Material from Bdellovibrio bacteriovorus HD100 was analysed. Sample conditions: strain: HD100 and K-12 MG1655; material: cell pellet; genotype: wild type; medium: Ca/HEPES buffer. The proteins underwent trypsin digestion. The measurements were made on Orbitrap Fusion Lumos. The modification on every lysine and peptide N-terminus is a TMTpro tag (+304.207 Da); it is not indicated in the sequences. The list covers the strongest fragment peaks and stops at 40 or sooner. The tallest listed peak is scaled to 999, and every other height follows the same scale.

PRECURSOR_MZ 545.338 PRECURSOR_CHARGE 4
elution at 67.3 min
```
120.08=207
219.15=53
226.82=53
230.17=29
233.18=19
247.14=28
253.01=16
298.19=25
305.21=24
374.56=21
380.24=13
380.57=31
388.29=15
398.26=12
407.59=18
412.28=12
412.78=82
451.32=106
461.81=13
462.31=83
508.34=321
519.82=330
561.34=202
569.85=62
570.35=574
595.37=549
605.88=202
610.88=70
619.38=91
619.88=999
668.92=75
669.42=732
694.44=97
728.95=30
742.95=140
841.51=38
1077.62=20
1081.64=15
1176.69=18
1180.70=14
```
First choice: SKVDTVVFVSGK
How sure: 0.99
Modified residues: only the fixed ones
Chemical formula: C81[13C]21H171N17[15N]6O27
Theoretical neutral mass: 2177.3241 Da
Explained intensity: 86%
Bond coverage: 10 of 11
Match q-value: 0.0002
Protein: oxoglutarate dehydrogenase (succinyl-transferring) (sucA, Q6MJP2)
Position in protein: 778-789
Taxon: Bdellovibrio bacteriovorus
Measured neutral mass: 2177.323 Da
What each peak is:
120.08 → imm. F
219.15 → internal VF-CO
247.14 → internal VF
298.19 → y(3)^2+
305.21 → intact tag
412.78 → b(2)^2+
451.32 → y(1)
462.31 → b(3)^2+
508.34 → y(2)
519.82 → b(4)^2+
561.34 → b(5)-H2O^2+
570.35 → b(5)^2+
595.37 → y(3)
610.88 → b(6)-H2O^2+
619.88 → b(6)^2+
669.42 → b(7)^2+
694.44 → y(4)
742.95 → b(8)^2+
841.51 → y(5)